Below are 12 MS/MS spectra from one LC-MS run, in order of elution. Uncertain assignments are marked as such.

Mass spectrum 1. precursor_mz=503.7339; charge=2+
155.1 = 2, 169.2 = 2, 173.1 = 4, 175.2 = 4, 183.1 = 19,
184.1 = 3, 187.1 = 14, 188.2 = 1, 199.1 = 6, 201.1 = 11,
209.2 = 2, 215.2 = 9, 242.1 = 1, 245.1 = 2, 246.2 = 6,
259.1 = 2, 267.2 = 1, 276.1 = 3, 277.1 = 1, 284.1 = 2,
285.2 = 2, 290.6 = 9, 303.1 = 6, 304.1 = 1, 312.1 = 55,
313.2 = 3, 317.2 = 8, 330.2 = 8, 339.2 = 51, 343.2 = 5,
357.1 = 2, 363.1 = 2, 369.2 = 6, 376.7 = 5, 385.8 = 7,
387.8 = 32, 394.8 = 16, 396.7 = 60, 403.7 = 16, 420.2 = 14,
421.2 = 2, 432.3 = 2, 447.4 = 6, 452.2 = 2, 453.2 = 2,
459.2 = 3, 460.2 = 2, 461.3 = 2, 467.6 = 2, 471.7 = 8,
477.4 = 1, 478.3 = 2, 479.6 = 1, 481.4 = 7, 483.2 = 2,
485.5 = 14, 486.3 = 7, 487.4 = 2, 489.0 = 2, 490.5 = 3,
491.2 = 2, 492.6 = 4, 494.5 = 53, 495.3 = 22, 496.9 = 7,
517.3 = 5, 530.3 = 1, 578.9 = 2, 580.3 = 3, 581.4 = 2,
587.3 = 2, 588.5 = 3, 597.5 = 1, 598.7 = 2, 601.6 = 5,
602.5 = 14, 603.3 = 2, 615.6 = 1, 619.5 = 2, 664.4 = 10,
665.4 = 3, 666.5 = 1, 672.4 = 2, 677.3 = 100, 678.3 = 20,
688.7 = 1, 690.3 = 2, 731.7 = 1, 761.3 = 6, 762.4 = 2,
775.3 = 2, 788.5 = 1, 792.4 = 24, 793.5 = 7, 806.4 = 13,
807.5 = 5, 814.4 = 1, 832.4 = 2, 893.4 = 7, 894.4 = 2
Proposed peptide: LSEPC(cam)GSTR
Posterior probability: 99%
PTMs: carbamidomethylation on C5
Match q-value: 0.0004
Interpreted peaks:
* 677.3 = y6
* 312.1 = b3-H2O
* 494.5 = parent-H2O²⁺
* 339.2 = y6²⁺
* 678.3 = y6 isotope
* 183.1 = b2-H2O
* 394.8 = y7-H2O²⁺
* 403.7 = y7²⁺
* 420.2 = y4
* 806.4 = y7
* 201.1 = b2
* 290.6 = y5²⁺
* 330.2 = b3
* 893.4 = y8
* 807.5 = y7 isotope
* 175.2 = y1
* 173.1 = a2
* 580.3 = y5
* 276.1 = y2
* 259.1 = y2-NH3
* 587.3 = b5
* 363.1 = y3
* 894.4 = y8 isotope
* 421.2 = y4 isotope
* 581.4 = y5 isotope

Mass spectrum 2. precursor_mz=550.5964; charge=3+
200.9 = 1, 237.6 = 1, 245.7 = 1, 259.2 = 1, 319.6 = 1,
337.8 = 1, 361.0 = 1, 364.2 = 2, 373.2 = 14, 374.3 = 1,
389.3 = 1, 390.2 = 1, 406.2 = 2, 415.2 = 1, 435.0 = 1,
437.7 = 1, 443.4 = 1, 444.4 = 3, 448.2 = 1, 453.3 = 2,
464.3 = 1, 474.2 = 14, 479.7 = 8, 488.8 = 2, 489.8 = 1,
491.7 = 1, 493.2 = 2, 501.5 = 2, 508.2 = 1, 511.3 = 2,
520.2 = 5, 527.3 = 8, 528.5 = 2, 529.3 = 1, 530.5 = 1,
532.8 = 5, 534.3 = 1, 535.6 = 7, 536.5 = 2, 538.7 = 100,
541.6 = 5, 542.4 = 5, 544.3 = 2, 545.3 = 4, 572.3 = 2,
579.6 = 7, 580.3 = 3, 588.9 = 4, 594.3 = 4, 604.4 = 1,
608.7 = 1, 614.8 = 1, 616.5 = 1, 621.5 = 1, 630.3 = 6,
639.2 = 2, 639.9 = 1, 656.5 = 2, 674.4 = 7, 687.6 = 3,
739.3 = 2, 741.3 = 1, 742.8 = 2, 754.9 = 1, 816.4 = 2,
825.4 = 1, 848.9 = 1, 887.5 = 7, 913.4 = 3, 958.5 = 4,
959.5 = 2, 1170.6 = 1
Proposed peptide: EFEQKGDAAEATPTR
Posterior probability: 99%
PTMs: none
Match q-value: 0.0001
Interpreted peaks:
* 474.2 = y4
* 373.2 = y3 or y7²⁺
* 479.7 = b9-H2O²⁺
* 527.3 = y5-H2O
* 674.4 = y6
* 630.3 = b12-H2O²⁺
* 958.5 = b9-H2O
* 545.3 = y5
* 588.9 = b11²⁺
* 687.6 = y13²⁺
* 488.8 = b9²⁺
* 544.3 = b10-H2O²⁺
* 656.5 = y6-H2O

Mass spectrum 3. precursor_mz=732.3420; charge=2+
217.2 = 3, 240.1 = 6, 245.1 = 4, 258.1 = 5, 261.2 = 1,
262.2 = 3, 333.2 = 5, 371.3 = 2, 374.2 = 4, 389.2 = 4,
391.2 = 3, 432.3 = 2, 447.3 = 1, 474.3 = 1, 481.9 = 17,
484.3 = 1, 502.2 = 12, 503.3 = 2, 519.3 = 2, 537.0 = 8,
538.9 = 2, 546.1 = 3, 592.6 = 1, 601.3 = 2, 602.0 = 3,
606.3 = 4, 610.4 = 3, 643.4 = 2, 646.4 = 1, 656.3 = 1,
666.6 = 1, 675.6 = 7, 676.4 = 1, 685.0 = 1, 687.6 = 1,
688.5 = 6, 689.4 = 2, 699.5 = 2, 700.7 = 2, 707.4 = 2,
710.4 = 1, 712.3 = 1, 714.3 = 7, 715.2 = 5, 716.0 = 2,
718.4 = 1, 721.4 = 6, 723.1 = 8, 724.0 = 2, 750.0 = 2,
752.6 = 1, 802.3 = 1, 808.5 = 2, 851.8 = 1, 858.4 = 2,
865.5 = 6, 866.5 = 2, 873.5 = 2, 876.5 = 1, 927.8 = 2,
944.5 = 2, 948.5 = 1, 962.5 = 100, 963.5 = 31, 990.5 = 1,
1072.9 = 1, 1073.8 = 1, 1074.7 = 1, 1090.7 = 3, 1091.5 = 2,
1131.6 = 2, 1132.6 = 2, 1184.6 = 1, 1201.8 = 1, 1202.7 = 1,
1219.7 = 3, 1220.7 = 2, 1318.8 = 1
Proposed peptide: IMEQPGSDSSVASR
Posterior probability: 99%
PTMs: none
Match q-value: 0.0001
Interpreted peaks:
* 962.5 = y10
* 963.5 = y10 isotope
* 481.9 = y10²⁺
* 502.2 = b4
* 865.5 = y9
* 721.4 = y7
* 333.2 = y3
* 606.3 = y6
* 374.2 = b3
* 217.2 = a2
* 1219.7 = y12
* 262.2 = y2
* 610.4 = y12²⁺
* 1090.7 = y11
* 601.3 = y12-H2O²⁺
* 858.4 = b8
* 432.3 = y4
* 808.5 = y8
* 944.5 = y10-H2O
* 503.3 = b4 isotope
* 1220.7 = y12 isotope
* 1091.5 = y11 isotope
* 866.5 = y9 isotope

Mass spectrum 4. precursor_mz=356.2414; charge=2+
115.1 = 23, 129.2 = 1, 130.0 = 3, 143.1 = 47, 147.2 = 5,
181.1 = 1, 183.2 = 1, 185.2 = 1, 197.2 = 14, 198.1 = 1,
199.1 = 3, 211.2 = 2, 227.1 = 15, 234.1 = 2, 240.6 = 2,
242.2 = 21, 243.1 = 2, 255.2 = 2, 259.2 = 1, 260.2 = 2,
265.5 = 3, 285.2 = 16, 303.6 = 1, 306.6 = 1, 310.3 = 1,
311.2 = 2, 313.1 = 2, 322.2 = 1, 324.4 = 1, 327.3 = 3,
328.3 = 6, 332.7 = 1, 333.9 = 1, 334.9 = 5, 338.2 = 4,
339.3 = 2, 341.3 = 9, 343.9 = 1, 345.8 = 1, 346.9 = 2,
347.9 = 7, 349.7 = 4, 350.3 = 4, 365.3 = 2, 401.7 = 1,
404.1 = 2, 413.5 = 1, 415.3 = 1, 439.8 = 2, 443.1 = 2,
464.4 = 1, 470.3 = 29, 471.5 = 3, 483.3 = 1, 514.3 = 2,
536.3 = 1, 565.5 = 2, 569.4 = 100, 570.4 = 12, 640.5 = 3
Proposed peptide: AAVLPLK
Posterior probability: 98%
PTMs: none
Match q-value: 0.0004
Interpreted peaks:
* 569.4 = y5
* 143.1 = b2
* 470.3 = y4
* 115.1 = a2
* 242.2 = b3
* 285.2 = y5²⁺
* 570.4 = y5 isotope
* 147.2 = y1
* 327.3 = a4
* 471.5 = y4 isotope
* 640.5 = y6
* 130.0 = y1-NH3
* 260.2 = y2

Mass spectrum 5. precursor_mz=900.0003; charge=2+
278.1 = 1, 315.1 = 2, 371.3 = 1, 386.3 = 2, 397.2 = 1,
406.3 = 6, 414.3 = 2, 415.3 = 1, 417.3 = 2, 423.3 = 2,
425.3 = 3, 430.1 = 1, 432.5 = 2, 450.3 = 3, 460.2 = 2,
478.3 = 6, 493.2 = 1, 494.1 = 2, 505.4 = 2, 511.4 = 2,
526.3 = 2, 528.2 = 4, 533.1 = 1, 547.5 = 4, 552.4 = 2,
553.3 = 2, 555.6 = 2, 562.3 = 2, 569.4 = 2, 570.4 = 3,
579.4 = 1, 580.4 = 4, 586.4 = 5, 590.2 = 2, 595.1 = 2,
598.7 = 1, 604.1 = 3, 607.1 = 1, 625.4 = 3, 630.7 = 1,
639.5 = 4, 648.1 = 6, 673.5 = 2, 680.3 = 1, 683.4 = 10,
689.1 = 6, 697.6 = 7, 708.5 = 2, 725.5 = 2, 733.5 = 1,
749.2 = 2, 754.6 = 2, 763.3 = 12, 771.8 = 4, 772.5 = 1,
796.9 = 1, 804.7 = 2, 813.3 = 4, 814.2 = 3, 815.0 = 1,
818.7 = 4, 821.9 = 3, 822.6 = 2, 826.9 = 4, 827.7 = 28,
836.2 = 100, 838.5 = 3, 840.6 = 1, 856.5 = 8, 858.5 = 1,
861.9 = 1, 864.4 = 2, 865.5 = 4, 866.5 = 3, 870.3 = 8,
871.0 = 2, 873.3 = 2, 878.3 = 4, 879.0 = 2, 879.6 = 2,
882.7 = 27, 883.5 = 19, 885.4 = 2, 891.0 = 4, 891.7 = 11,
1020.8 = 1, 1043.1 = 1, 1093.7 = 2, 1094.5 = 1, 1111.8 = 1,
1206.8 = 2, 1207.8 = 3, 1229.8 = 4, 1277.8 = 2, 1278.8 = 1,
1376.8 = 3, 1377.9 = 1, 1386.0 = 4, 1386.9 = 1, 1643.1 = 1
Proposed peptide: unknown

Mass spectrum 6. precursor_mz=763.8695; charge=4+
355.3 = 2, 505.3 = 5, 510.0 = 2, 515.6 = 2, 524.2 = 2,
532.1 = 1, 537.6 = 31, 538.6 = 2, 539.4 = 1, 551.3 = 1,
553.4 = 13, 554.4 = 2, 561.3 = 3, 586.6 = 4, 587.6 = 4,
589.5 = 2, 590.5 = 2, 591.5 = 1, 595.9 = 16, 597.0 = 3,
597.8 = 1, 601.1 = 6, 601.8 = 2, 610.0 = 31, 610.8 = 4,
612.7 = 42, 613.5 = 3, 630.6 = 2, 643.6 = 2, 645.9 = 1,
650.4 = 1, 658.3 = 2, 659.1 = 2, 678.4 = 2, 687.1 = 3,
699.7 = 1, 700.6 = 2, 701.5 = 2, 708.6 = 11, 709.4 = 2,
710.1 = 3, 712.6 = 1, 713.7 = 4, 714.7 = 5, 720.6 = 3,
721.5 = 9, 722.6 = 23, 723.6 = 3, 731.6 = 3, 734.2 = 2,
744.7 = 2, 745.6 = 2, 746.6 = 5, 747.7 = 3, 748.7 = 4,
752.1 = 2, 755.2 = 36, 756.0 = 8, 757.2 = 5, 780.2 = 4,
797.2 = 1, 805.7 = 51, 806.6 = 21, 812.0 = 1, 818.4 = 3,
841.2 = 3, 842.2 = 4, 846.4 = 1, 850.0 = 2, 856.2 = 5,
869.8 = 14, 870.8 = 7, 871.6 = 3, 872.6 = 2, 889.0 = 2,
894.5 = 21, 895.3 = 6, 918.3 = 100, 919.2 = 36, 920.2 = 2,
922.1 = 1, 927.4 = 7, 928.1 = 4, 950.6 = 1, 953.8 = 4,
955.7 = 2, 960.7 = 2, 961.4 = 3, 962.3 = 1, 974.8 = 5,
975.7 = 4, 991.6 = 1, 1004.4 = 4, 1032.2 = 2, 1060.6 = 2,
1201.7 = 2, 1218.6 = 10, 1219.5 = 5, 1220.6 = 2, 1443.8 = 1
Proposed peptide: GDTVDNDHHNLPGAPPPGMFLRPAHSFR
Posterior probability: 99%
PTMs: none
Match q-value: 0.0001
Interpreted peaks:
* 918.3 = y17²⁺
* 805.7 = y14²⁺
* 612.7 = y17³⁺
* 537.6 = y14³⁺
* 610.0 = b11²⁺
* 722.6 = b14²⁺
* 894.5 = y24³⁺
* 869.8 = y16²⁺
* 553.4 = b10²⁺
* 708.6 = y12²⁺
* 1218.6 = b11 or b23²⁺
* 974.8 = y18²⁺
* 841.2 = y15²⁺
* 658.3 = b12²⁺

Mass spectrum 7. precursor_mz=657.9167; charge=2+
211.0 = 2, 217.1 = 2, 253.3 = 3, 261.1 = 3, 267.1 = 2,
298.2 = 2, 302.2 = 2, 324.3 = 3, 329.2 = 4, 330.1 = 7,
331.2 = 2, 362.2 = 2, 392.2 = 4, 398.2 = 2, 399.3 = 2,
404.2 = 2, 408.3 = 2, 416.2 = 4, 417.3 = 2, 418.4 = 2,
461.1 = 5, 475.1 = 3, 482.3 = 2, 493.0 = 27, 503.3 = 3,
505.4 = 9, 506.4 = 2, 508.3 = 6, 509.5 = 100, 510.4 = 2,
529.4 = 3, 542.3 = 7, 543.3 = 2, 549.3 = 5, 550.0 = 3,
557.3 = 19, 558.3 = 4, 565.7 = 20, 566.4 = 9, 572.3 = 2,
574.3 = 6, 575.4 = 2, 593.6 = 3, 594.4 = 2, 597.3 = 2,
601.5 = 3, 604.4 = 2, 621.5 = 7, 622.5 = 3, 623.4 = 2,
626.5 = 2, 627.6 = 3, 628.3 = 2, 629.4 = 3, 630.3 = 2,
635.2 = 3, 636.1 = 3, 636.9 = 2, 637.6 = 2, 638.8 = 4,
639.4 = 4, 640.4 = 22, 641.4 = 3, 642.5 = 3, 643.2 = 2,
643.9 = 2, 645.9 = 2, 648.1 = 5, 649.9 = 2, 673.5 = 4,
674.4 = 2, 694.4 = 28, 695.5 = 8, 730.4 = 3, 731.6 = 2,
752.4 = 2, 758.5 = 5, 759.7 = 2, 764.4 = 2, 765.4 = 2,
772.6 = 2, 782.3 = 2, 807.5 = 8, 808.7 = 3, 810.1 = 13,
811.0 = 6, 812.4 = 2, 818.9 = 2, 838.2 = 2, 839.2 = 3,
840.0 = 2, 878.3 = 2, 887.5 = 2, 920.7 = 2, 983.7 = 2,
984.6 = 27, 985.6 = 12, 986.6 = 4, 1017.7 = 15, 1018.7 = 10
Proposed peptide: IALPLIHPALTR
Posterior probability: 99%
PTMs: none
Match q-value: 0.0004
Interpreted peaks:
* 509.5 = y9²⁺
* 694.4 = y6
* 565.7 = y10²⁺
* 557.3 = y5
* 1017.7 = y9
* 1018.7 = y9 isotope
* 695.5 = y6 isotope
* 807.5 = y7
* 621.5 = b6
* 508.3 = b5
* 758.5 = b7
* 558.3 = y5 isotope
* 622.5 = b6 isotope
* 808.7 = y7 isotope
* 759.7 = b7 isotope

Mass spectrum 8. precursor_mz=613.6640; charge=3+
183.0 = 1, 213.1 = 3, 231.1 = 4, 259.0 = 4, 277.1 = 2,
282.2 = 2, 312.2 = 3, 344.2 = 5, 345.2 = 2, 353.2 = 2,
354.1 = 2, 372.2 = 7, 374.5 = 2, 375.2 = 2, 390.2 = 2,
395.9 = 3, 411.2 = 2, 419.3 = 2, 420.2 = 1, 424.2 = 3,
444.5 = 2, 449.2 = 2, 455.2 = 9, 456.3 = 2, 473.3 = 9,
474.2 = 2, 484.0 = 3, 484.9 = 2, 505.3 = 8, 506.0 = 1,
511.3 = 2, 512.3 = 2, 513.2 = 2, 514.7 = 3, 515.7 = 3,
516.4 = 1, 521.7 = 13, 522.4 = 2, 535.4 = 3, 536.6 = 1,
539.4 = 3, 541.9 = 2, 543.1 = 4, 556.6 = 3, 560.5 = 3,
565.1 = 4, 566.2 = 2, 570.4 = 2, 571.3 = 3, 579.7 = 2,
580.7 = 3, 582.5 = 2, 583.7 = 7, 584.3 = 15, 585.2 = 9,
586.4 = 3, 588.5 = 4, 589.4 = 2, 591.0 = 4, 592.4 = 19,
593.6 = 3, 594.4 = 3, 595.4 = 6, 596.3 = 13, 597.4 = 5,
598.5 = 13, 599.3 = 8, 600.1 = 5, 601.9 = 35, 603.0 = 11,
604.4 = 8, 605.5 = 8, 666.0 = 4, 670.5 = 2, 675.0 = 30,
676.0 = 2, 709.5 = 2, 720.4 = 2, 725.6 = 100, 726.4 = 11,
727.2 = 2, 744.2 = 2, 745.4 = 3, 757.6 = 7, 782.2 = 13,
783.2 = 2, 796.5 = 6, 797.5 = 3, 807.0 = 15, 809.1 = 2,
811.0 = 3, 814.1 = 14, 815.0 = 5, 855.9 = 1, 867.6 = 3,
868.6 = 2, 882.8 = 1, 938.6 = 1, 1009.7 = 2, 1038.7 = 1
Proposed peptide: EFITEPIAAASIGQVHR
Posterior probability: 99%
PTMs: none
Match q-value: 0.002
Interpreted peaks:
* 725.6 = y14²⁺
* 675.0 = y13²⁺
* 592.4 = a5
* 782.2 = y15²⁺
* 596.3 = y5
* 521.7 = y15³⁺
* 473.3 = b4-H2O
* 505.3 = y10²⁺
* 372.2 = b3-H2O
* 796.5 = y7
* 597.4 = y5 isotope
* 867.6 = y8
* 312.2 = y2
* 539.4 = y4
* 797.5 = y7 isotope
* 474.2 = b4-H2O isotope
* 411.2 = y3
* 277.1 = b2
* 868.6 = y8 isotope

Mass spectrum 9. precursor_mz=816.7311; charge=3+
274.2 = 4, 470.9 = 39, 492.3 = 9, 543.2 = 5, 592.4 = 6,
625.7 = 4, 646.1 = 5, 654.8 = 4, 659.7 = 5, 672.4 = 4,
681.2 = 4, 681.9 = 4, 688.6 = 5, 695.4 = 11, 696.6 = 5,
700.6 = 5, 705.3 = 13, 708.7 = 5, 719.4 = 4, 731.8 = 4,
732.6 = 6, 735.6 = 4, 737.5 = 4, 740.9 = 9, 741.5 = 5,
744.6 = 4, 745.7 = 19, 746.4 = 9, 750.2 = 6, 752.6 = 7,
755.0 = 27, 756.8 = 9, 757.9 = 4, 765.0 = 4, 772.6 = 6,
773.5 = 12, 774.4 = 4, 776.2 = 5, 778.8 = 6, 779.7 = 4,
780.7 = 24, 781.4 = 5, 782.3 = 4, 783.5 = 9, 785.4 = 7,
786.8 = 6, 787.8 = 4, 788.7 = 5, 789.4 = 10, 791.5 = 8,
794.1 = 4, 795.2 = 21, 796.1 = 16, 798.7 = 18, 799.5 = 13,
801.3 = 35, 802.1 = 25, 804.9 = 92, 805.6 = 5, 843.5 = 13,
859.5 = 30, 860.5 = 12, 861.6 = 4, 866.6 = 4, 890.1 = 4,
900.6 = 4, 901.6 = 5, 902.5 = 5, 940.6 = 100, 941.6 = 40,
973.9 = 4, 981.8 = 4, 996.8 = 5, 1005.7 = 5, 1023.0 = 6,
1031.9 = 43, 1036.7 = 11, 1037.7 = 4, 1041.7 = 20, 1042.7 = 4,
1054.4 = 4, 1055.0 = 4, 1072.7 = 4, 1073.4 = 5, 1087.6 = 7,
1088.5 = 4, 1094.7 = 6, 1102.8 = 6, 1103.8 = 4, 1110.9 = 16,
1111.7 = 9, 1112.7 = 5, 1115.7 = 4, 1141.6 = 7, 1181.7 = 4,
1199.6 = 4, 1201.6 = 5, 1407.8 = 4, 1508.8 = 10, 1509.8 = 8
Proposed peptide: EKEEDAVTEAFSATPPELTEVR
Posterior probability: 99%
PTMs: none
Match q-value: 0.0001
Interpreted peaks:
* 940.6 = y8
* 1031.9 = y19²⁺
* 941.6 = y8 isotope
* 470.9 = y8²⁺
* 801.3 = b7
* 755.0 = b14²⁺
* 1041.7 = y9
* 843.5 = y7
* 695.4 = b13-H2O²⁺
* 1508.8 = b14
* 746.4 = y6
* 783.5 = b7-H2O
* 1509.8 = b14 isotope
* 1094.7 = y10-H2O
* 1181.7 = y11-H2O
* 274.2 = y2
* 1042.7 = y9 isotope
* 1407.8 = b13
* 1199.6 = y11

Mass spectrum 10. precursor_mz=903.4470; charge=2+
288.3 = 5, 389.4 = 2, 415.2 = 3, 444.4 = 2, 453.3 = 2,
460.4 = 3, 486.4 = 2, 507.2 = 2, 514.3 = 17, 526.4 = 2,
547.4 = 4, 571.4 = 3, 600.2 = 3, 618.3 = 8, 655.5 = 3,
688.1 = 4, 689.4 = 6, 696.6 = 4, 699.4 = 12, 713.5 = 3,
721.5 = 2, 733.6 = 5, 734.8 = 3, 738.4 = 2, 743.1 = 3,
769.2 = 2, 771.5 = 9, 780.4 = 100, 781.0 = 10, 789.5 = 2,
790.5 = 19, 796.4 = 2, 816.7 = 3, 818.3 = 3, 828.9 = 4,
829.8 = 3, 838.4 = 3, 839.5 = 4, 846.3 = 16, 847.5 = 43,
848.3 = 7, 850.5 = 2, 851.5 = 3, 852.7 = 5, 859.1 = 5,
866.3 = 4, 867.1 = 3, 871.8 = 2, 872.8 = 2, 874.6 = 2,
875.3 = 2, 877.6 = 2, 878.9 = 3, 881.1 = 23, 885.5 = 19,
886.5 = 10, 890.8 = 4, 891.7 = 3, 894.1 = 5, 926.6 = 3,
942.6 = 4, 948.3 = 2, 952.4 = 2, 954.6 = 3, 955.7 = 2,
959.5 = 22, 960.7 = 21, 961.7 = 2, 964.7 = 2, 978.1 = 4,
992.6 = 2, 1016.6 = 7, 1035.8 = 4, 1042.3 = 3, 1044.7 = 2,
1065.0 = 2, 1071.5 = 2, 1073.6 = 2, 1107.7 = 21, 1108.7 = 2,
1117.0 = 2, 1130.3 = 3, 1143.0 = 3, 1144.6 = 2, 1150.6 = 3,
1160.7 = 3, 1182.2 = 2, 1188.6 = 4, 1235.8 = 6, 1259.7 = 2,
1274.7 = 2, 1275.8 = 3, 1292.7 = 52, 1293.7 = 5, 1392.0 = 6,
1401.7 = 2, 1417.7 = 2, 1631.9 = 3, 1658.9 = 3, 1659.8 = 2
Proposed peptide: MDPAVGQFLGGDASATLR
Posterior probability: 99%
PTMs: none
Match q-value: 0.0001
Interpreted peaks:
* 780.4 = y16²⁺
* 1292.7 = y13
* 847.5 = y9
* 959.5 = b9
* 1107.7 = y11
* 790.5 = y8
* 514.3 = b5
* 846.3 = b8
* 699.4 = b7
* 771.5 = y16-H2O²⁺
* 618.3 = y6
* 1016.6 = b10
* 1235.8 = y12
* 733.6 = y7
* 288.3 = y2
* 1293.7 = y13 isotope
* 1188.6 = b12
* 547.4 = y5
* 1631.9 = b17
* 571.4 = b6
* 460.4 = y4
* 734.8 = y7 isotope
* 1275.8 = y13-NH3
* 415.2 = b4
* 1274.7 = y13-H2O
* 1259.7 = b13
* 1108.7 = y11 isotope
* 1417.7 = b15
* 389.4 = y3
* 1073.6 = b11
* 486.4 = a5

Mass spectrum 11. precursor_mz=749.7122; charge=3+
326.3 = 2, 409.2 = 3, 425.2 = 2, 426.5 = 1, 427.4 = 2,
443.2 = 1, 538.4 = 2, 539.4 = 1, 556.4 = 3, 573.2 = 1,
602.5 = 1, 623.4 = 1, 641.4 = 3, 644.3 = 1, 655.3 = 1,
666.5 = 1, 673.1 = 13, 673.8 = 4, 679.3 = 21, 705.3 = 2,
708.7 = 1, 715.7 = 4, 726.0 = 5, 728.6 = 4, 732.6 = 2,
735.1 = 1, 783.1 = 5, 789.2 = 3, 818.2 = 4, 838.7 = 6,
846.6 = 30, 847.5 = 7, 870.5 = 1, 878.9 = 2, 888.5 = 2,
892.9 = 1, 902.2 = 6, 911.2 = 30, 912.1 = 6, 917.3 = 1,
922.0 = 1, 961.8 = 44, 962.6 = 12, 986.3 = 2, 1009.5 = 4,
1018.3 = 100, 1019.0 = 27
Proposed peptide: LVITEGALM(ox)QLEDELYEHK
Posterior probability: 90%
PTMs: oxidation on M9
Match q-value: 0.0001
Interpreted peaks:
* 1018.3 = y17²⁺
* 961.8 = y16²⁺
* 846.6 = y14²⁺
* 911.2 = y15²⁺
* 679.3 = y17³⁺
* 673.1 = y17-H2O³⁺
* 726.0 = y11²⁺
* 556.4 = b5
* 641.4 = y16³⁺
* 409.2 = b4-H2O
* 427.4 = b4

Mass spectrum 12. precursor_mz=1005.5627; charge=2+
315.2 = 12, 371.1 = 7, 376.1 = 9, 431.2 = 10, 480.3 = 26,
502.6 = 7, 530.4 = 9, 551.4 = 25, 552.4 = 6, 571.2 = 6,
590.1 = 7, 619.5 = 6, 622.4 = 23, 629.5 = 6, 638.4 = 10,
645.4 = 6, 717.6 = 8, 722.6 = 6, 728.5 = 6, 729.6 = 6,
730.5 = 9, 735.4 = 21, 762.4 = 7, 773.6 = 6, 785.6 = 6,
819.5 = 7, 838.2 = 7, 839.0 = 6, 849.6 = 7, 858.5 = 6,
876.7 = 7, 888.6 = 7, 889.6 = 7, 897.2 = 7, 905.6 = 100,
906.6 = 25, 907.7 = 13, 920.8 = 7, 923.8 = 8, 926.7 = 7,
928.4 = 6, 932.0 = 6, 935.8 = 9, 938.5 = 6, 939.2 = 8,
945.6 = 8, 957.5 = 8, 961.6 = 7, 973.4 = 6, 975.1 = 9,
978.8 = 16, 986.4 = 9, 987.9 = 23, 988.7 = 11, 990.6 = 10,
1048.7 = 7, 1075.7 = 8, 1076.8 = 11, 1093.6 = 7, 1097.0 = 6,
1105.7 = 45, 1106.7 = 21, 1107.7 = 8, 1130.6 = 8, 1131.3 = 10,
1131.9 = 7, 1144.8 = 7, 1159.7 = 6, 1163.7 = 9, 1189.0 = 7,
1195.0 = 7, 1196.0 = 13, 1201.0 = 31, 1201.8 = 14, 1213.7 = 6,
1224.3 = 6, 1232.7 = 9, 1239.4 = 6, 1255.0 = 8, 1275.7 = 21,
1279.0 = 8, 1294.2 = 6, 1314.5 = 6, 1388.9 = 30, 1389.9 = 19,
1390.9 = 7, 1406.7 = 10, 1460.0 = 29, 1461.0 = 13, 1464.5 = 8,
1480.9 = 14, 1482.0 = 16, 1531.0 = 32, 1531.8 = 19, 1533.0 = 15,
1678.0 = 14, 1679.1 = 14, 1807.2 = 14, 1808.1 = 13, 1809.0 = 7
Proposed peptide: IFLRPYDVASLLAAFEGK
Posterior probability: 90%
PTMs: none
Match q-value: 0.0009
Interpreted peaks:
* 905.6 = b7
* 1105.7 = y11
* 1531.0 = b14
* 1388.9 = b12
* 1460.0 = b13
* 480.3 = y4
* 906.6 = b7 isotope
* 551.4 = y5
* 622.4 = y6
* 1275.7 = b11
* 735.4 = y7
* 1106.7 = y11 isotope
* 1531.8 = b14 isotope
* 1389.9 = b12 isotope
* 1807.2 = b16
* 1678.0 = b15
* 1679.1 = b15 isotope
* 1480.9 = y14
* 1808.1 = b16 isotope
* 1461.0 = b13 isotope
* 315.2 = y3-H2O
* 530.4 = b4
* 730.5 = b13²⁺
* 935.8 = y9
* 717.6 = y7-H2O
* 1075.7 = b9
* 1144.8 = b10-H2O
* 762.4 = a6
* 888.6 = b7-NH3
* 773.6 = b6-NH3
* 552.4 = y5 isotope

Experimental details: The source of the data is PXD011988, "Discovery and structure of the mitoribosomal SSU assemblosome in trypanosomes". Species sampled: Trypanosoma brucei brucei TREU927. Conditions of this sample: strain: TREU927; material: affinity-purified mitoribosomal small subunit assembly intermediate. The digestion used trypsin. The mass spectrometer was LTQ Orbitrap Elite. Low-resolution MS/MS; allow 0.5 m/z on fragment masses.